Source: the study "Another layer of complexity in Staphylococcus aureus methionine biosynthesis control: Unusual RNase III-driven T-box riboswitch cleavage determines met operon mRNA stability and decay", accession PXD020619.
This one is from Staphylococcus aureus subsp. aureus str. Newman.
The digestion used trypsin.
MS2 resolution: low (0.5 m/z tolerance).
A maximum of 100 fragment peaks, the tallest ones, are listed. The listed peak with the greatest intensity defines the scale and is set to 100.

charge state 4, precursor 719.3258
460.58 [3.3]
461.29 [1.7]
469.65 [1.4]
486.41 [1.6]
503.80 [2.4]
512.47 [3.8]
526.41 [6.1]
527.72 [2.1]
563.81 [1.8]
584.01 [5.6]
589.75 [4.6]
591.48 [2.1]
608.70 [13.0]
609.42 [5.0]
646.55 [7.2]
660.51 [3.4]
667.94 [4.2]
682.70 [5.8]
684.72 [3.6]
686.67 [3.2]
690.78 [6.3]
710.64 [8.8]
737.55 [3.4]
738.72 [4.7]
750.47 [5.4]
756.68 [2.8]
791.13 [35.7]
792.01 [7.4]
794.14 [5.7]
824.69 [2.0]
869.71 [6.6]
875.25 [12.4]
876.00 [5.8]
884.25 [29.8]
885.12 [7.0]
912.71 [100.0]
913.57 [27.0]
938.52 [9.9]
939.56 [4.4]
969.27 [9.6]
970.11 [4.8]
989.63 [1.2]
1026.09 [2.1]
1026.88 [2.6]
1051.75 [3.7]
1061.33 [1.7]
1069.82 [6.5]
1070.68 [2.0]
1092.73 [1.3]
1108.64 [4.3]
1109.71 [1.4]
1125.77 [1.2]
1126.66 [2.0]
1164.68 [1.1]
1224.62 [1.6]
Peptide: DK(+8.01)DELQSNIGWSETHHDVDSSEAMK(+8.01), very strong
Mods: a heavy SILAC label on K2 and a heavy SILAC label on K25 | Formula: C106[13C]12H180N30[15N]4O47S | Calculated mass: 2873.2745 Da | Backbone bonds with an ion: 9 of 24 | Source protein: YhaN AAA domain-containing protein (NWMN_1735, A0A0H3K8Z9) | Position in protein: 346-370 | Precursor neutral mass: 2873.274 Da
Annotated peaks:
912.71,y16++
791.13,y14++
884.25,y15++
608.70,y16+++
938.52,b8
969.27,y17++
609.42,b5
939.56,b8 iso1
737.55,b6
660.51,y6
1026.09,y18++
1126.66,y10